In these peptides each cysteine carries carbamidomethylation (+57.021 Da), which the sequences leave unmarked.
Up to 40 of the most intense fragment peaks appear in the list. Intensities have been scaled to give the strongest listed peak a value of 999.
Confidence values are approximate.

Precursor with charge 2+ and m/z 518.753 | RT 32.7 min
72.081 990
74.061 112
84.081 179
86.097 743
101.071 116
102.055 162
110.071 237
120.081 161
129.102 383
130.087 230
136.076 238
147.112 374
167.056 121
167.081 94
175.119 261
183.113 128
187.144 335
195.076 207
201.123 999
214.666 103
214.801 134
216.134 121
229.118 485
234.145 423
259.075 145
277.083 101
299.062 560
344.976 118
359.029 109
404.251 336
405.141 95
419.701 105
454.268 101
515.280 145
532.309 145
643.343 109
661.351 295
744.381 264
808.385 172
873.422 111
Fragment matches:
201.123  a2
72.081  V immonium
86.097  L/I immonium
229.118  b2
234.145  y2
129.102  y1-H2O
147.112  y1
404.251  y4
661.351  y6
130.087  y1-NH3
84.081  K-NH3 immonium
808.385  y7
102.055  E immonium
532.309  y5
259.075  internal EM(ox)-H2O
515.280  y5-NH3
216.134  y2-H2O
101.071  Q immonium
643.343  y6-H2O
277.083  internal EM(ox)
405.141  internal M(ox)EQ
Interpretation: VEM(ox)EQGLSK
Confidence: confident
Modified residues: oxidation on M3; Chemical formula: C42H73N11O17S; Intensity explained: 66%; Backbone bonds with an ion: 6 of 8; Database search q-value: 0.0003; Species: Mus musculus; Neutral mass: 1035.491 Da

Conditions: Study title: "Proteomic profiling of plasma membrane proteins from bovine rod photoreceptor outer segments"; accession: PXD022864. The study covers Bos taurus and Mus musculus. Experimental condition: material: retina serial section; section number: 3. Proteins were cut into peptides with trypsin. Instrument and fragmentation method: Q Exactive HF, HCD.